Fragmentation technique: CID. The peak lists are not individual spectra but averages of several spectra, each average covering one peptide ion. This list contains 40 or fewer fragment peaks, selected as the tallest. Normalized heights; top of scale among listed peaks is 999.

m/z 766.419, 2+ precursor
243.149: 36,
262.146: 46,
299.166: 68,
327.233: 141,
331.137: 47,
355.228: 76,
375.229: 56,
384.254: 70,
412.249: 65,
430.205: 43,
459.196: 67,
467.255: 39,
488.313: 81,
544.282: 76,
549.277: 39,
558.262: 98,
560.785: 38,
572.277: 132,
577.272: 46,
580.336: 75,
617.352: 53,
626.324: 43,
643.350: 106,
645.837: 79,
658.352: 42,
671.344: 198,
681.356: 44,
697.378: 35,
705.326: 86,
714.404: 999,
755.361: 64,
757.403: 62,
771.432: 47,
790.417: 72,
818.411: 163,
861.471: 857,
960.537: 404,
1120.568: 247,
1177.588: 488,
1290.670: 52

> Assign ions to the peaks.
y2+ (262.146) | y3+ (375.229) | y4+ (488.313) | y5+ (617.352) | y6+ (714.404) | y7+ (861.471) | y8+ (960.537) | y9+ (1120.568) | y9++ (560.785) | y10+ (1177.588) | y11+ (1290.670) | y11++ (645.837) | y12++ (681.356) | b4+ (355.228) | b5+ (412.249) | b6+ (572.277) | b7+ (671.344) | b8+ (818.411) | y6-NH3+ (697.378) | a4+ (327.233) | a5+ (384.254) | a6+ (544.282) | a7+ (643.350) | a8+ (790.417) | precursor-H2O++ (757.403) | int. GALG (299.166) | int. LGC(cam) (331.137) | int. LGC(cam)V (430.205)

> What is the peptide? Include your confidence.
LGALGC(cam)VFPELLSR
Chance of being right: 0.99
Close rivals: none found

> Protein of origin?
Chlorophyll a-b binding protein 1, chloroplastic (CAB1, P12329), residues 104 to 117.

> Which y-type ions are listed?
y2, y3, y4, y5, y6, y7, y8, y9, y10, y11 and y12.